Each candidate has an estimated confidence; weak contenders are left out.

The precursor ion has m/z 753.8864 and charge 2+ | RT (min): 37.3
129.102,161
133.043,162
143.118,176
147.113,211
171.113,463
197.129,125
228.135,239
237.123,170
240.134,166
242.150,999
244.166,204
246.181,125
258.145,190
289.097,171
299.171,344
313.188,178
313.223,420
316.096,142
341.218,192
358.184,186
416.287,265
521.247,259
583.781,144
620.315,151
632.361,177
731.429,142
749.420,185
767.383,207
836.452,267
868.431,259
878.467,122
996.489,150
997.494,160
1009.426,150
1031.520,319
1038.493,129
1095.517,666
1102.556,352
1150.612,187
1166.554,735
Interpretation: IGAVAGC[+57.0215]M[+15.9949]VTDGLVK (0.99)
Modified residues: carbamidomethylation on C7 and oxidation on M8; Elemental formula: C63H111N17O21S2; Precursor error: +0.0 ppm; Cleavages seen: 11 of 14
Fragment matches:
| m/z | ion |
|---|---|
| 129.10 | y(1)-H2O |
| 133.04 | C(cam) immonium |
| 143.12 | a(2) |
| 147.11 | y(1) |
| 171.11 | b(2) |
| 228.14 | int GAV |
| 242.15 | b(3) |
| 246.18 | y(2) |
| 289.10 | int AGC[+57.0215] |
| 299.17 | int GAVA |
| 313.22 | a(4) |
| 341.22 | b(4) |
| 416.29 | y(4) |
| 583.78 | y(11)^2+ |
| 632.36 | y(6) |
| 731.43 | y(7) |
| 878.47 | y(8) |
| 1031.52 | y(10)-CH4SO |
| 1038.49 | y(9) |
| 1095.52 | y(10) |
| 1102.56 | y(11)-CH4SO |
| 1166.55 | y(11) |
Probably mixed in: GVTVNTVSPGYLATK (2+, m/z 753.91): b(3) 258.15, y(7) 749.42, y(8) 836.45, y(11) 1150.61

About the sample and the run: The sample was taken from Cupriavidus necator H16. Digestion of the proteins employed trypsin. The instrument in this experiment was Q Exactive HF; ions were fragmented by HCD.